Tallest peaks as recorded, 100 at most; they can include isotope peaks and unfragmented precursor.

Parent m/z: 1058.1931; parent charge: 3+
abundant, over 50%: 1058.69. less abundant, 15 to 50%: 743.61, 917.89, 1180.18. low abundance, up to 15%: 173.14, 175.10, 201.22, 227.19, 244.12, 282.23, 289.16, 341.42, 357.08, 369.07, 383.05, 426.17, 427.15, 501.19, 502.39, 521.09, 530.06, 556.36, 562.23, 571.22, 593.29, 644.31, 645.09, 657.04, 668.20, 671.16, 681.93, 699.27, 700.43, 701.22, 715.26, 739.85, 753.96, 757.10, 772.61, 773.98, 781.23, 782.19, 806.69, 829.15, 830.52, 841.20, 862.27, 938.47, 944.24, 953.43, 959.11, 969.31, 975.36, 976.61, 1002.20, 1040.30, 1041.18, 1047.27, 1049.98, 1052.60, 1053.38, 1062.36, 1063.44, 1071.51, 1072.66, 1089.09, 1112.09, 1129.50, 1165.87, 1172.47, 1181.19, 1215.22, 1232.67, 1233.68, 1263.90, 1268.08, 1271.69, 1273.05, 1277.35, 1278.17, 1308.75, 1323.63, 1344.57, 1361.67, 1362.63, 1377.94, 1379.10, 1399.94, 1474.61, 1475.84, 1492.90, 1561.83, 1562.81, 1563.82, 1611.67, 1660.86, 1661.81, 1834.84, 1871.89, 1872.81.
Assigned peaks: 175.10 [y1 +R] | 562.23 [y4 +NC[+57.0215]L] | 699.27 [y5 +H] | 862.27 [y6 +Y] | 975.36 [y7 +L] | 1062.36 [y8 +S] | 1232.67 [y10 +GL] | 1361.67 [y11 +E] | 1474.61 [y12 +L] | 1561.83 [y13 +S] | 1660.86 [y14 +V] | 644.31 [b5] | 743.61 [b6 +V] | 969.31 [b8 +PE] | 521.09 [b9++ +A] | 556.36 [b10++ +A] | 1271.69 [b11 +C[+57.0215]] | 700.43 [b12++ +Q] | 757.10 [b13++ +L] | 1611.67 [b14 +V] | 806.69 [b14++] | 1344.57 [y11-NH3] | 1047.27 [b19-H2O++] | 1052.60 [parent-H2O+++] | 1063.44 [y8 M+1] | 1233.68 [y10 M+1] | 1562.81 [y13 M+1] | 1661.81 [y14 M+1]
Best match: NRFPEVPEAAC[+57.0215]QLVSLEGLSLYHNC[+57.0215]LR (0.99)
Mods: carbamidomethylation on C11 and carbamidomethylation on C25
Elemental formula: C138H218N40O42S2
Precursor mass error: -0.6 ppm
Share of listed intensity explained: 29%
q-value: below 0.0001
Protein: Leucine-rich repeat and calponin homology domain-containing protein 4 (LRCH4, O75427)

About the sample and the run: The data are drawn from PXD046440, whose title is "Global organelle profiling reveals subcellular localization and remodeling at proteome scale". Species listed for the study: Homo sapiens and Human coronavirus OC43. The study maps the subcellular location of human proteins by immuno-capture of organelles and subcellular structures from HEK293 cells carrying CRISPR-introduced endogenous tags, followed by mass spectrometry. It also profiles how protein localization changes after infection with coronavirus OC43. A centrifugation-based nuclear/organelle/cytosol fractionation complements the immunoprecipitations. Recorded for this sample: strain: HEK293; material: cells. The protein sample was treated with trypsin for digestion. Instrument used: Orbitrap Fusion Lumos. Fragmentation used: HCD. MS2 resolution: low (0.5 m/z tolerance).